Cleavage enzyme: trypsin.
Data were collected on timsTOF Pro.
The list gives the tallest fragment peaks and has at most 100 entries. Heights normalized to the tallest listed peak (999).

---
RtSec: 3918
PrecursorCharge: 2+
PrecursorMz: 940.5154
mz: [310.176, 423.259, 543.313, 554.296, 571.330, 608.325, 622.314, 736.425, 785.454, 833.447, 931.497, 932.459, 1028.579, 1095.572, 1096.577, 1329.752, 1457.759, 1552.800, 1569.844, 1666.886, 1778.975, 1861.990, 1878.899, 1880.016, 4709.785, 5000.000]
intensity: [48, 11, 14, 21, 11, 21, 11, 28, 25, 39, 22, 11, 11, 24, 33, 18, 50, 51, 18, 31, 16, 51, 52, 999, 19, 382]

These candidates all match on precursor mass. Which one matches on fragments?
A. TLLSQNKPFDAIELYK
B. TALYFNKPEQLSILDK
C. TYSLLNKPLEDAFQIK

A, sequence TLLSQNKPFDAIELYK. For the b and y ions, the match counts are 11 for A, 1 for B and 1 for C.

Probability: 0.99
Annotated peaks: prec+ (1880.016); y13+ (1552.800); b13+ (1457.759); y2+ (310.176); y14++ (833.447); y6+ (736.425); b7+ (785.454); y9+ (1095.572); prec-H2O++ (931.497); b11++ (608.325); y15+ (1778.975); b5+ (543.313); y3+ (423.259)